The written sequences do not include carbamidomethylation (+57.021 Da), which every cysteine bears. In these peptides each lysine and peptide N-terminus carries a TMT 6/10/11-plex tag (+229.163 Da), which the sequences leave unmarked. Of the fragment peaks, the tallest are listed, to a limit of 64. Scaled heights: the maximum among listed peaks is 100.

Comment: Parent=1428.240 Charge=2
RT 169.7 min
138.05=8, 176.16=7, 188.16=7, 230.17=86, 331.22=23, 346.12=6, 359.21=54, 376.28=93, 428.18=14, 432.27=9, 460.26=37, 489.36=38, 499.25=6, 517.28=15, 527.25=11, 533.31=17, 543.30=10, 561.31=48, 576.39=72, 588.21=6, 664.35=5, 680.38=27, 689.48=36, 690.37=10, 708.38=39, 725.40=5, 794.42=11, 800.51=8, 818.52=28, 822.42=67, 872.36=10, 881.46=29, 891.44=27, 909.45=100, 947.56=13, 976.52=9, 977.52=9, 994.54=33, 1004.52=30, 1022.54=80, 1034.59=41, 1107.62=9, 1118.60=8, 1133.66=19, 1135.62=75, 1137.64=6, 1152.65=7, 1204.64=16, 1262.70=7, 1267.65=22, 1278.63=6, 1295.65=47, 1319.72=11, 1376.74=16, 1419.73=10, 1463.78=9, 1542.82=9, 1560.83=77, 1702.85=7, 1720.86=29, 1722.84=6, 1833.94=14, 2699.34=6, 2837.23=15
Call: ETTFNSLLCPSGGEVSEELSLK [very high, 99%]
PTMs: only the fixed ones | Chemical formula: C118[13C]8H205N27[15N]2O43S | Calculated monoisotopic mass: 2854.4676 Da | Intensity explained: 91% | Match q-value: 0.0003 | Precursor neutral mass: 2854.465 Da
Marked peaks:
- 230.17: whole tag
- 331.22: a1+
- 346.12: int. SEE
- 359.21: b1+
- 376.28: y1+
- 428.18: int. PSGGE
- 432.27: a2+
- 460.26: b2+
- 489.36: y2+
- 527.25: int. PSGGEV
- 533.31: a3+
- 543.30: b3-H2O+
- 561.31: b3+
- 576.39: y3+
- 680.38: a4+
- 689.48: y4+
- 690.37: b4-H2O+
- 708.38: b4+
- 794.42: a5+
- 800.51: y5-H2O+
- 818.52: y5+
- 822.42: b5+
- 881.46: a6+
- 891.44: b6-H2O+
- 909.45: b6+
- 947.56: y6+
- 994.54: a7+
- 1004.52: b7-H2O+
- 1022.54: b7+
- 1034.59: y7+
- 1107.62: a8+
- 1118.60: b8-NH3+
- 1133.66: y8+
- 1135.62: b8+
- 1262.70: y9+
- 1267.65: a9+
- 1278.63: b9-NH3+
- 1295.65: b9+
- 1319.72: y10+
- 1376.74: y11+
- 1419.73: precursor-NH3++
- 1463.78: y12+
- 1542.82: y13-H2O+
- 1560.83: y13+
- 1702.85: y14-H2O+
- 1720.86: y14+
- 1833.94: y15+

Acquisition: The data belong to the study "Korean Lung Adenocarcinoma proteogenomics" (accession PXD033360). The sample comes from Homo sapiens. Experimental condition: material: lung tissue; clinical group: never-smoker lung adenocarcinoma without EGFR or ALK alteration; extract: tryptic peptides, high-pH reversed-phase fraction, global proteome; fraction: 14. Proteins were cut into peptides with trypsin. The mass spectrometer used was Q Exactive, with HCD as the fragmentation method.